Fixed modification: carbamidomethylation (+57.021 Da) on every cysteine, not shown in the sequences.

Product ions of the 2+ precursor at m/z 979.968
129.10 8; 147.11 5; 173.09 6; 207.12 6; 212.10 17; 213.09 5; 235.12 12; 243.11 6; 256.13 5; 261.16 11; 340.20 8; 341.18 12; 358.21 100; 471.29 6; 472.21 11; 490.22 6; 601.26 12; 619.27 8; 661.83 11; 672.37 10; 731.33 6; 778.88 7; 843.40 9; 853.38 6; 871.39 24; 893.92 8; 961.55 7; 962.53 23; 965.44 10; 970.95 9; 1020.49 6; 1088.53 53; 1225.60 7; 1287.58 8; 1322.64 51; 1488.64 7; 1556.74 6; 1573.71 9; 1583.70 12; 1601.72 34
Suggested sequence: TATESFPHPGFN[Deamidated]NSLPNK, probability 0.98
Modifications: deamidation on N12
Explained intensity: 81%
Source protein: Kallikrein-11 (KLK11, Q9UBX7)
Position in protein: 120-137
Observed mass: 1957.921 Da
Order not shown by the fragments: T1-A2, S5-F6, P9-N12, N13-S14
What each peak is:
| m/z | ion |
|---|---|
| 147.11 | y1 |
| 261.16 | y2 |
| 358.21 | y3 |
| 471.29 | y4 |
| 672.37 | y6 |
| 1088.53 | y10 |
| 1225.60 | y11 |
| 1322.64 | y12 |
| 661.83 | y12^2 |
| 1556.74 | y14 |
| 778.88 | y14^2 |
| 843.40 | y15^2 |
| 893.92 | y16^2 |
| 173.09 | b2 |
| 871.39 | b8 |
| 1488.64 | b14 |
| 1601.72 | b15 |
| 129.10 | y1-H2O |
| 340.20 | y3-H2O |
| 341.18 | y3-NH3 |
| 256.13 | b3-H2O |
| 619.27 | b6-H2O |
| 853.38 | b8-H2O |
| 1583.70 | b15-H2O |
| 970.95 | parent-H2O^2 |
| 207.12 | internal PH-CO |
| 212.10 | internal PN |
| 235.12 | internal PH |

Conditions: The sample was prepared from Homo sapiens. Peptides were generated by digestion with trypsin. How were the ions fragmented? By HCD.